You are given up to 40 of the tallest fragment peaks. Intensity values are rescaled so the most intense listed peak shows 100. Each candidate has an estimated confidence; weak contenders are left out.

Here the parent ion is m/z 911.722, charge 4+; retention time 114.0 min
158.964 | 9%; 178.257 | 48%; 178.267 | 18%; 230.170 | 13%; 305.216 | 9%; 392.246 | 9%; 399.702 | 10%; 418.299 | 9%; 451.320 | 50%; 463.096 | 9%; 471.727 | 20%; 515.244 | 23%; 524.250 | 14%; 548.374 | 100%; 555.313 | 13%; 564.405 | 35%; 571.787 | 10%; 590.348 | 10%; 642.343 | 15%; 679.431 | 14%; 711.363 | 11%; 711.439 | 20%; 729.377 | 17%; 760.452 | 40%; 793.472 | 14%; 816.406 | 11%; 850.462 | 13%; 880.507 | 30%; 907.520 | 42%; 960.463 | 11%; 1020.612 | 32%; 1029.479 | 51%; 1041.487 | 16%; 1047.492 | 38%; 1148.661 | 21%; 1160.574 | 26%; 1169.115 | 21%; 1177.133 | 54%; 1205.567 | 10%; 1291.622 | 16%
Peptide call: (tmtpro)-SYSSSSGSLMPSLENLDLSQVAAISNDLK(tmtpro), carrying a sodium ion in place of a proton (+21.982 Da) at an undetermined site
Posterior probability: 90%
From protein: Neurofilament light polypeptide (Nefl, P08551)
Location: 56-84
Protein's organism: Mus musculus
Observed mass: 3642.859 Da
Fragment annotation: whole tag (305.216) | b1 (392.246) | y1 (451.320) | b2 (555.313) | y2 (564.405) | b3 (642.343) | y3 (679.431) | b4-18 (711.363) | b4 (729.377) | y4 (793.472) | b5 (816.406) | y13^2+ (850.462) | y5 (880.507) | b7 (960.463) | b8-18 (1029.479) | b8 (1047.492) | b9 (1160.574) | y19^2+ (1177.133) | b10 (1291.622)

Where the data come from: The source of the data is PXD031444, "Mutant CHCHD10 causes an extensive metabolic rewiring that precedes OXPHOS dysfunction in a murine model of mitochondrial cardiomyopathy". The sample analysed here came from Mus musculus. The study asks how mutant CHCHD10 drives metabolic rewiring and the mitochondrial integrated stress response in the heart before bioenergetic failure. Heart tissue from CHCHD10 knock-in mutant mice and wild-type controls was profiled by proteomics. Protease: trypsin. Measured on Orbitrap Fusion Lumos (HCD).